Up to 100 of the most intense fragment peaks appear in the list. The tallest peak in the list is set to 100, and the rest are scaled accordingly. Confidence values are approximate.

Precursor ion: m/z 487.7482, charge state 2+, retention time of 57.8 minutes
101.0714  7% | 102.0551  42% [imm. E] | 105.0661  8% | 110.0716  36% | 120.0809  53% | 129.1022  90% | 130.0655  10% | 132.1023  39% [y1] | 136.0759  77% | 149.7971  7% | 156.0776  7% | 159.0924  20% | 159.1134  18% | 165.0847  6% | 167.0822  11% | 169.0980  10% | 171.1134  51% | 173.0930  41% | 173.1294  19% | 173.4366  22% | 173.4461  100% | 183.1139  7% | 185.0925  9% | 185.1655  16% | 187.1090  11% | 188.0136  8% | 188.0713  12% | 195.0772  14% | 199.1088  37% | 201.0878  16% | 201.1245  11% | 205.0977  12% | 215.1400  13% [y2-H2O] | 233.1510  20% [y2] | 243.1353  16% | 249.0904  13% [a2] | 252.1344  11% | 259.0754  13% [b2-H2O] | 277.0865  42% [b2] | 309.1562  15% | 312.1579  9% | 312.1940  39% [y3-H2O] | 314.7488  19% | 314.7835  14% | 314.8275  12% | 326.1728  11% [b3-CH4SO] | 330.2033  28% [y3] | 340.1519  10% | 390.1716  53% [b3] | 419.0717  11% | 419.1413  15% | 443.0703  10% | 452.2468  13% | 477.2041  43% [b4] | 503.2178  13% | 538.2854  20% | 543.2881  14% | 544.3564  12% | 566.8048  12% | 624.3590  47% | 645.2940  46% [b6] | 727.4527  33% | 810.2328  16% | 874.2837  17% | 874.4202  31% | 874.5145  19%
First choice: M[+15.9949]ELSPAPTI
Confidence: 99%
Formula: C42H71N9O15S
Calculated mass: 973.4790 Da
Mass error: +2.9 ppm
Matched intensity: 26%
Bonds covered: 6 of 8
From protein: E3 ubiquitin-protein ligase HUWE1 (HUWE1, Q7Z6Z7)
Position in protein: 2823-2831
Taxon: Homo sapiens
Measured neutral mass: 973.482 Da

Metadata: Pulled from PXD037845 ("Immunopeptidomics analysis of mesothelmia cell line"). The sample was prepared from Homo sapiens. Peptides analyzed as is, no protease digest. The peptides were measured on Orbitrap Fusion.